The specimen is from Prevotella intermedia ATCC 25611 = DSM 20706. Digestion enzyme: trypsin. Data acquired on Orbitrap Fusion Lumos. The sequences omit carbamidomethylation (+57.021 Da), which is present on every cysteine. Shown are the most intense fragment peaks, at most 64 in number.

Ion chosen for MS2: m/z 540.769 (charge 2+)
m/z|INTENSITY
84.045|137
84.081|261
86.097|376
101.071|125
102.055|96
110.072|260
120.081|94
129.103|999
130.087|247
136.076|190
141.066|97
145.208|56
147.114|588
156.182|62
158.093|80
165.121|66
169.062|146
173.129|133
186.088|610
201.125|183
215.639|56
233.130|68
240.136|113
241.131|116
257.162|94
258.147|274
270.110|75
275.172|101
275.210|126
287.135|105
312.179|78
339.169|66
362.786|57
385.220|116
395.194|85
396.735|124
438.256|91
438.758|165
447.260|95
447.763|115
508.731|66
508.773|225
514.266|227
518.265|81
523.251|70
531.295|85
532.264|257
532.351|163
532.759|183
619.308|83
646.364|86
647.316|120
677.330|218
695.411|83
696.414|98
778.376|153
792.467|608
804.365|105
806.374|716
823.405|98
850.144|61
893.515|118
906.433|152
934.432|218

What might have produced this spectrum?
RLDEYEQK - highly likely

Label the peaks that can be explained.
84.05 Imm-E-H2O, 84.08 Imm-K-NH3, 86.10 Imm-L/I, 101.07 Imm-Q, 102.06 Imm-E, 129.10 y1-H2O, 130.09 y1-NH3, 136.08 Imm-Y, 147.11 y1, 257.16 y2-H2O, 258.15 y2-NH3, 275.17 y2, 339.17 b5^2, 385.22 b3, 514.27 b4, 532.26 precursor-NH3^2, 677.33 b5, 778.38 a6, 806.37 b6, 906.43 y7-H2O, 934.43 b7

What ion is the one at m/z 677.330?
Ion b5 is the peak at m/z 677.330: the first 5 residues (RLDEY), charge 1+.

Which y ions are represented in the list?
y1 and y2.

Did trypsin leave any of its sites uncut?
1 left uncut: after R1.

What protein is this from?
Patatin (CTI18_09220, A0A2G8ID66), residues 295 to 302 (other genes whose proteins hold it: 6).